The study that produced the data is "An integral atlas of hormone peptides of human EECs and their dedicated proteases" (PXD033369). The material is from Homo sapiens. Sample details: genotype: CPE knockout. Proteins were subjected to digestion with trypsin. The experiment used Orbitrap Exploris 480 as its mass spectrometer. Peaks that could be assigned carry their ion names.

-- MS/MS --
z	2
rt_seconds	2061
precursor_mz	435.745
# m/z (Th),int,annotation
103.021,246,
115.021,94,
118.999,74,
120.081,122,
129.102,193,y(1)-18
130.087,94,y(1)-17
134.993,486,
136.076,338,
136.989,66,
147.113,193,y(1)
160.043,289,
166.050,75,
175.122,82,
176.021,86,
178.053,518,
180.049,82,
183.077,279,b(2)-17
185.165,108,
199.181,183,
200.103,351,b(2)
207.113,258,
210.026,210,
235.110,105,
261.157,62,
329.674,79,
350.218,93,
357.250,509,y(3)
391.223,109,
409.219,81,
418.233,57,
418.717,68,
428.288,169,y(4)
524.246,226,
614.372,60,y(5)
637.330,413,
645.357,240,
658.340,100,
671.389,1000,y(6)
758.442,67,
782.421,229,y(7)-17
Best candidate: AQGWAPLK, probability 0.99
Modifications: none; Molecular formula: C41H63N11O10; Monoisotopic mass: 869.4759 Da; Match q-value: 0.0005; Protein: Copine-1 (CPNE1, Q99829); Species: Homo sapiens; Precursor neutral mass: 869.475 Da; Residues the ladder does not order: A1-Q2, P6-L7